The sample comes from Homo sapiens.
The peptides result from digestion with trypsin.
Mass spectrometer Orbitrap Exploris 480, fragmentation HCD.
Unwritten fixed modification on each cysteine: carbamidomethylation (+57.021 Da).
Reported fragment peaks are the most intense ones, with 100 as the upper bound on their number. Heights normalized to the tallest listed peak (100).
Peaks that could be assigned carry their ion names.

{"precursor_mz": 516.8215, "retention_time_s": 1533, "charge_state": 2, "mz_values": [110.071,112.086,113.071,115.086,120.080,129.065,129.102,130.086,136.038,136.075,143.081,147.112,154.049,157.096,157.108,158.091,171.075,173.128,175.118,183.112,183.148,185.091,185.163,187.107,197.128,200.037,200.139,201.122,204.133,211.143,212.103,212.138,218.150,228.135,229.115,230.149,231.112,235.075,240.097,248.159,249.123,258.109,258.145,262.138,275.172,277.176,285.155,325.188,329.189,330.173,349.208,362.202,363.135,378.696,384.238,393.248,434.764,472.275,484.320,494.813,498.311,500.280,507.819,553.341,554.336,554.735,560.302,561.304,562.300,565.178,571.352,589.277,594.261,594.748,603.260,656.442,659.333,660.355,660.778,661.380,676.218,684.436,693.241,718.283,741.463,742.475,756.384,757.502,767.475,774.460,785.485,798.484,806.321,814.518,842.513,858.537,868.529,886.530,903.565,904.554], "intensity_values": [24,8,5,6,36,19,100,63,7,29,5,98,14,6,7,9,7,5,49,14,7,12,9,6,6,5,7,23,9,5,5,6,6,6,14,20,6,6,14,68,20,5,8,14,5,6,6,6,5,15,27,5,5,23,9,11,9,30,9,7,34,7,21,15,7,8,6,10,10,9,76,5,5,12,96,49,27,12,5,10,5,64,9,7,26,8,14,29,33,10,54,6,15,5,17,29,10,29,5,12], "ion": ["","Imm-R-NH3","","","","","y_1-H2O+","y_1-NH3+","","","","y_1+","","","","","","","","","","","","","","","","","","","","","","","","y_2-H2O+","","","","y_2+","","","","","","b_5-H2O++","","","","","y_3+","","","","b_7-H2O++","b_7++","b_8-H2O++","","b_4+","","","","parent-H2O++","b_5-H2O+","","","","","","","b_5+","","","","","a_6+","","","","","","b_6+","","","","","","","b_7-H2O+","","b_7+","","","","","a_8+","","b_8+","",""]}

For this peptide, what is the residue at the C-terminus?
Lysine (K)

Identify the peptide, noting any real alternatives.
RLLTSITTK
Certainty: near certain

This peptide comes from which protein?
Anillin (ANLN, Q9NQW6), residues 909 to 917.